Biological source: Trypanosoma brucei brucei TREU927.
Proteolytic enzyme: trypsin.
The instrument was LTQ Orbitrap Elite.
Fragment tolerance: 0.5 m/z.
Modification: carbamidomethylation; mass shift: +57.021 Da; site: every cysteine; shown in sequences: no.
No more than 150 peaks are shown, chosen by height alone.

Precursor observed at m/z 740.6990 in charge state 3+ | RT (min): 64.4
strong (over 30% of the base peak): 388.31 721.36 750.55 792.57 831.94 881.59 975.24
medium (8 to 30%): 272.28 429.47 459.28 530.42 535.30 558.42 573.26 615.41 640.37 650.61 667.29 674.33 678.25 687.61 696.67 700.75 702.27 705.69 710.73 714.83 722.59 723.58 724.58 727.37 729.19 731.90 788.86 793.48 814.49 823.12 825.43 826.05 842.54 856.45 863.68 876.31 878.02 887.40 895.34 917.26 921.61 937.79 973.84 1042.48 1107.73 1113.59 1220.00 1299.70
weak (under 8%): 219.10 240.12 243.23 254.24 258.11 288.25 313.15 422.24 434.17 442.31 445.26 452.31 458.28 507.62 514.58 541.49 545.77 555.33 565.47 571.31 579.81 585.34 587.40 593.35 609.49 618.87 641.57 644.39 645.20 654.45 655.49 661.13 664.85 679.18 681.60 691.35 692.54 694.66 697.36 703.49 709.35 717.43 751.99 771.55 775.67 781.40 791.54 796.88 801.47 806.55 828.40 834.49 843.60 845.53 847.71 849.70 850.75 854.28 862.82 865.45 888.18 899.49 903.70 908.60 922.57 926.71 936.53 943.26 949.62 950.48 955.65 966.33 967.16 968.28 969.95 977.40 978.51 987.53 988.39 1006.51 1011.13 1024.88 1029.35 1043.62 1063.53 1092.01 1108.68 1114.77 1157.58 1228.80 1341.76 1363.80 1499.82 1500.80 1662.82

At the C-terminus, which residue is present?
It is lysine (K).

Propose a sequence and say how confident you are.
EAAPTTGVEGEAWEAYVALQK, confident, 99%

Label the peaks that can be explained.
388.31 y3; 459.28 y4; 558.42 y5; 721.36 y6; 792.57 y7; 921.61 y8; 1107.73 y9; 654.45 y11++; 825.43 y15++; 876.31 y16++; 926.71 y17++; 975.24 y18++; 272.28 b3; 571.31 b6; 727.37 b8; 856.45 b9; 1042.48 b11; 1113.59 b12; 1299.70 b13; 650.61 b13++; 714.83 b14++; 1499.82 b15; 750.55 b15++; 1662.82 b16; 831.94 b16++; 881.59 b17++; 917.26 b18++; 973.84 b19++; 709.35 b8-H2O; 823.12 b16-H2O++; 793.48 y7 isotope; 922.57 y8 isotope; 1043.62 b11 isotope; 1108.68 y9 isotope; 1114.77 b12 isotope; 1500.80 b15 isotope

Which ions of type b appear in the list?
b3, b6, b8, b9, b11, b12, b13, b14, b15, b16, b17, b18 and b19.

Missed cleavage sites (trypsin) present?
Zero.